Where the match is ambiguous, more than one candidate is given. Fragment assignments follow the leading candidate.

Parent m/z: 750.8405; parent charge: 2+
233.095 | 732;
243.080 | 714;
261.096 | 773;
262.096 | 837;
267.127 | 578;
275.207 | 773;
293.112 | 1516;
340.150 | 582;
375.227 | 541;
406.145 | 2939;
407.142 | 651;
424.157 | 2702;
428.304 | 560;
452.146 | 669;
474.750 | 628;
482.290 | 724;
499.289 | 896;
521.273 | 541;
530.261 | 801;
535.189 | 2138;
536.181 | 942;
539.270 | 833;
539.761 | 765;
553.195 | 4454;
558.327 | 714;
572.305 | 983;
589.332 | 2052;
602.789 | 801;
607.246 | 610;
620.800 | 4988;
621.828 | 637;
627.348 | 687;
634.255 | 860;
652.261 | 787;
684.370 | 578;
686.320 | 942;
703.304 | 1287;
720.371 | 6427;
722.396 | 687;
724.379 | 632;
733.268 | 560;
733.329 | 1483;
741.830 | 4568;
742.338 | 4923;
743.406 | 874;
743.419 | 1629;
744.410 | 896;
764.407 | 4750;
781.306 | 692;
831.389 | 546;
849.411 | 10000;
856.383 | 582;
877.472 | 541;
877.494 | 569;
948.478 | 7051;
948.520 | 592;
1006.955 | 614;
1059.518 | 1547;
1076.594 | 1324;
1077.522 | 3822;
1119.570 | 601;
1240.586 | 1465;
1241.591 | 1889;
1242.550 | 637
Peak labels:
275.207  y2 +KK
589.332  y5 +NEA
720.371  y6 +M
849.411  y7 +E
948.478  y8 +V
474.750  y8++
1077.522  y9 +E
539.270  y9++
1240.586  y10 +Y
620.800  y10++
686.320  y11++ +M
424.157  b3 +EMY
553.195  b4 +E
652.261  b5 +V
781.306  b6 +E
572.305  y5-NH3
831.389  y7-H2O
1059.518  y9-H2O
530.261  y9-H2O++
243.080  b2-H2O
406.145  b3-H2O
535.189  b4-H2O
634.255  b5-H2O
233.095  a2
741.830  prec-H2O++
742.338  prec-NH3++
293.112  internal YE
1241.591  y10 iso1
Ranking:
* EMYEVEMNEAKK | 0.99
Modifications: none
Elemental formula: C63H101N15O23S2
Calculated monoisotopic mass: 1499.6636 Da
Precursor mass error: +1.9 ppm
Neutral mass: 1499.666 Da

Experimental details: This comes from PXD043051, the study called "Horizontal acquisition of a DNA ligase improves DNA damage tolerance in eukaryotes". The sample originates from Adineta vaga. Recorded for this sample: material: whole animal soluble protein extract. Digestion was done with trypsin. MS used: timsTOF Pro.